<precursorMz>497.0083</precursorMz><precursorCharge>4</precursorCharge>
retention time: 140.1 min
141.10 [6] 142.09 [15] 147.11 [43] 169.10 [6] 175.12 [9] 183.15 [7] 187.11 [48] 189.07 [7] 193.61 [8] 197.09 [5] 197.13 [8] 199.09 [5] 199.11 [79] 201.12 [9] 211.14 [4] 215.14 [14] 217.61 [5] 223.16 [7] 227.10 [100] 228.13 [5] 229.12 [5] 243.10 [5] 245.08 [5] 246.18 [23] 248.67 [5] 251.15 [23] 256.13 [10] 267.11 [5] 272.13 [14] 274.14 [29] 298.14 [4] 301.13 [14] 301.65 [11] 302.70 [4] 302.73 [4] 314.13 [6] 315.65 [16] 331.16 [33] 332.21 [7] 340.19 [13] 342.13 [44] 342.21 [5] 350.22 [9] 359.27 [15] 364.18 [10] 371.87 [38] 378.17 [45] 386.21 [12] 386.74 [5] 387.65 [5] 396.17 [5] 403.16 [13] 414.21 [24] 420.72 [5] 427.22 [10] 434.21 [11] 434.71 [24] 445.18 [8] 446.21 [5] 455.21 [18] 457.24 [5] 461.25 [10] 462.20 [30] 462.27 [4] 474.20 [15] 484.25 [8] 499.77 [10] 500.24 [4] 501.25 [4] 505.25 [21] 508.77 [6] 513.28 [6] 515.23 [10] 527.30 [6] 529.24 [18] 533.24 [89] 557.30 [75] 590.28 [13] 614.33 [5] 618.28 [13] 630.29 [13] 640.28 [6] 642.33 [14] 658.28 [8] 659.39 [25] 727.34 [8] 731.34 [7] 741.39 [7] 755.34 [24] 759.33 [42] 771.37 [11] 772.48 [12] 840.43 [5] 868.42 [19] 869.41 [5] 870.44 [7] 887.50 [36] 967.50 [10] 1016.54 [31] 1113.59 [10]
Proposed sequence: SK[+58.0055]GMAPELPEDLYHLVK (prob. 75%)
Assigned peaks:
533.24	b5
557.30	y9^2
342.13	PED internal
147.11	y1
759.33	b7
371.87	y9^3
887.50	y7
331.16	b3
1016.54	y8
462.20	b4
274.14	b2
659.39	y5
755.34	PEDLYH internal
414.21	LYH internal
246.18	y2
505.25	a5
529.24	DLYH internal
455.21	LPED internal
315.65	b6^2
359.27	y3
340.19	PEL internal
618.28	PEDLY internal
630.29	b6
434.21	a4
1113.59	y9
256.13	b2-18
515.23	b5-18
499.77	y8-18^2
350.22	HLV internal
445.18	b4-17
731.34	a7
513.28	YHLV internal
527.30	LYHL internal
508.77	y8^2
314.13	b3-17
446.21	K[+58.0055]GMA internal
248.67	y4^2
386.74	y6^2
298.14	APE internal

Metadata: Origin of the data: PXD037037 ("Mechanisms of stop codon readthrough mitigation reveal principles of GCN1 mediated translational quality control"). The study's record names Caenorhabditis elegans and Homo sapiens. Proteins were cut into peptides with trypsin. Fragmentation: HCD; instrument: Q Exactive HF.